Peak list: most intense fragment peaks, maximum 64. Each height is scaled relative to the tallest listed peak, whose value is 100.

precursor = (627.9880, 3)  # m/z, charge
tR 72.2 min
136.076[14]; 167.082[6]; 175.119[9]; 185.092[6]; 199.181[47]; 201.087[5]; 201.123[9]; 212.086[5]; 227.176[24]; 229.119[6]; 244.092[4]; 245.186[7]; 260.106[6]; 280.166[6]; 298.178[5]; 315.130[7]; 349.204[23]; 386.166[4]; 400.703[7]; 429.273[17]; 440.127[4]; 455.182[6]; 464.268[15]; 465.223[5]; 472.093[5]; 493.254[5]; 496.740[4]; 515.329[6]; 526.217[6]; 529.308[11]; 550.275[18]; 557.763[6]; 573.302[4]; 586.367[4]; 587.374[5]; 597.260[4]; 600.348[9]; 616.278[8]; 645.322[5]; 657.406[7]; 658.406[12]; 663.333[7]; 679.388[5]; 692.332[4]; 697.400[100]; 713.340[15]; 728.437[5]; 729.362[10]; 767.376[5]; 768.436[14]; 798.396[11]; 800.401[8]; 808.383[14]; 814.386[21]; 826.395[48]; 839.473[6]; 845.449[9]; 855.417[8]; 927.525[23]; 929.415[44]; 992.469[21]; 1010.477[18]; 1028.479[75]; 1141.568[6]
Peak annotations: y1 at 175.12, y5 at 529.31, y6 at 600.35, y7 at 697.40, y7++ at 349.20, y8 at 768.44, y9 at 839.47, b2 at 260.11, b6 at 616.28, b7 at 729.36, b8 at 800.40, y7-H2O at 679.39, int(ADG) at 244.09, int(TPV-H2O) at 280.17, int(TPV) at 298.18, int(QAD) at 315.13, int(AENA) at 386.17
Rank 1: MQADGLIAENAAPAGTPVR - 99%
PTMs: none
Molecular formula: C79H132N24O27S
Calculated mass: 1880.9414 Da
Precursor mass error: +0.4 ppm
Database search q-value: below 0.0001
Species: Mycobacterium tuberculosis
Neutral mass: 1880.942 Da
Order not shown by the fragments: M1-Q2, A3-L6, E9-N10, G15-V18

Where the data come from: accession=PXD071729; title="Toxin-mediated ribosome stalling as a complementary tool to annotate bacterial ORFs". Organism of origin: Mycobacterium tuberculosis H37Rv. For digestion, trypsin was used. The instrument was Orbitrap Eclipse.